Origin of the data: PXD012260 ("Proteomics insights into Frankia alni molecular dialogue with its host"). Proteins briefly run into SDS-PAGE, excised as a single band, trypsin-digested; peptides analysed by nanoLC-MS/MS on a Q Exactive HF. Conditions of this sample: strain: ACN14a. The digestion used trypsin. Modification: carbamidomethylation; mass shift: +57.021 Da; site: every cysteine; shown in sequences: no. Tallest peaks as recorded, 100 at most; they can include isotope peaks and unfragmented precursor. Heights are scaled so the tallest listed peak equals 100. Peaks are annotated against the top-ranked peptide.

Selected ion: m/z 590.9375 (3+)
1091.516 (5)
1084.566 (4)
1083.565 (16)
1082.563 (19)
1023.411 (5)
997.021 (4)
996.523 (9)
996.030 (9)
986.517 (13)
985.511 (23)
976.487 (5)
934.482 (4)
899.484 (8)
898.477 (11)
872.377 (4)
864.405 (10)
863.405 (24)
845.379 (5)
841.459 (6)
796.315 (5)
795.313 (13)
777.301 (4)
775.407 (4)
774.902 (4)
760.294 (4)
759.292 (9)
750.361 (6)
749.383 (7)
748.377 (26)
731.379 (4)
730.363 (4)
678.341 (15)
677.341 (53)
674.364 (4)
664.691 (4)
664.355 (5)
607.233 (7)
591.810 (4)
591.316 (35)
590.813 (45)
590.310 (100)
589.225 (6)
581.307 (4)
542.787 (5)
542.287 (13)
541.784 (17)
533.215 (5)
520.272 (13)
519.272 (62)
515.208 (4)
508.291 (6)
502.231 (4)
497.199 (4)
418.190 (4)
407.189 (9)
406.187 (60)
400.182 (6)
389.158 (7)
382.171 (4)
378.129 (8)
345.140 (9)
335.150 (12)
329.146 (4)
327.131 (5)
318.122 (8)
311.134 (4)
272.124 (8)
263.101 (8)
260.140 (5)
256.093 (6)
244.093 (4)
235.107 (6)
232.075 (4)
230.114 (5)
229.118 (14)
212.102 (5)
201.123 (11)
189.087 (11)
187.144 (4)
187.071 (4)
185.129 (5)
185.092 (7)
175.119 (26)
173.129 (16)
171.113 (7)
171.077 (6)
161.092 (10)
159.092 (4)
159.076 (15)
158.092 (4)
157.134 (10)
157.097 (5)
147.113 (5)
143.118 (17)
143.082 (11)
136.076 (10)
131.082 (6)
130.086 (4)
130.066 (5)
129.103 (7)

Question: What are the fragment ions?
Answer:
* 131.082 = internal-TG-CO
* 157.134 = internal-AI-CO
* 158.092 = y1-NH3
* 159.076 = internal-TG
* 161.092 = a2
* 171.077 = b2-H2O
* 175.119 = y1
* 185.129 = internal-AI
* 187.071 = internal-AD
* 189.087 = b2
* 201.123 = internal-DL-CO
* 212.102 = internal-TGA-H2O
* 229.118 = internal-DL
* 230.114 = internal-TGA
* 232.075 = internal-AC
* 235.107 = internal-DF-CO
* 244.093 = internal-GAD
* 260.140 = y4^2
* 263.101 = internal-DF
* 272.124 = b3-H2O
* 318.122 = y2-NH3
* 329.146 = b4-H2O
* 335.150 = y2
* 345.140 = internal-TGAD
* 378.129 = internal-DFD
* 389.158 = y3-NH3
* 400.182 = b5-H2O
* 406.187 = y3
* 407.189 = y3 isotope
* 418.190 = b5
* 515.208 = b6-H2O
* 519.272 = y4
* 520.272 = y4 isotope
* 533.215 = b6
* 677.341 = y6
* 678.341 = y6 isotope
* 730.363 = y7-H2O
* 748.377 = y7
* 749.383 = y7 isotope
* 777.301 = b8-H2O
* 795.313 = b8
* 796.315 = b8 isotope
* 863.405 = y8
* 864.405 = y8 isotope
* 976.487 = y9
* 1091.516 = y10

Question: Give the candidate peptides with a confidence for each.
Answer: STTGADFDLDASAIACR - 99%

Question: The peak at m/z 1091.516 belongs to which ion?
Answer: At m/z 1091.516 the ion is y10, which denotes the last 10 residues (DLDASAIACR), charge 1+.